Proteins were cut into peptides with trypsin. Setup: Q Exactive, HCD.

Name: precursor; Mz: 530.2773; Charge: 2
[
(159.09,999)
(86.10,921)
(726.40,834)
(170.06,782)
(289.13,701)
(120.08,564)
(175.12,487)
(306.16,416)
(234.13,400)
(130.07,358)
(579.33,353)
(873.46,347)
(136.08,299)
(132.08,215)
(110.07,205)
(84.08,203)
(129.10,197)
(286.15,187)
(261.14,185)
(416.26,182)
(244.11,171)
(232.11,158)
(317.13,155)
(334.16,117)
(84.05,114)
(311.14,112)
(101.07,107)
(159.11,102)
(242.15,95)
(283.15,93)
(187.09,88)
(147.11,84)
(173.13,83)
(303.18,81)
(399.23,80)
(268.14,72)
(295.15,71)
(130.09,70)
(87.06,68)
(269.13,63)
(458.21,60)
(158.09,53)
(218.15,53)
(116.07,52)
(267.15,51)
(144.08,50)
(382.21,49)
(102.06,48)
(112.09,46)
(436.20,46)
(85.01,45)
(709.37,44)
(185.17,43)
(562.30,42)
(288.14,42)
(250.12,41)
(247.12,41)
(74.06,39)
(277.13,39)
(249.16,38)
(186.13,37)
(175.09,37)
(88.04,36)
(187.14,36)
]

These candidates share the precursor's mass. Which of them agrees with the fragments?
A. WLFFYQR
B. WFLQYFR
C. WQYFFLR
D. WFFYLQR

D. Matched fragment ions of the b and y series: 3 for A, 4 for B, 2 for C and 7 for D.

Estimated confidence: 0.99
Explained peaks:
mz,ion
175.12,y1
303.18,y2
416.26,y3
579.33,y4
726.40,y5
873.46,y6
334.16,b2
158.09,y1-NH3
286.15,y2-NH3
399.23,y3-NH3
562.30,y4-NH3
709.37,y5-NH3
306.16,a2
242.15,internal LQ
267.15,internal FF-CO
283.15,internal FY-CO
295.15,internal FF
311.14,internal FY
458.21,internal FFY
84.05,immonium Q-NH3
86.10,immonium L/I
101.07,immonium Q
112.09,immonium R-NH3
120.08,immonium F
136.08,immonium Y
159.09,immonium W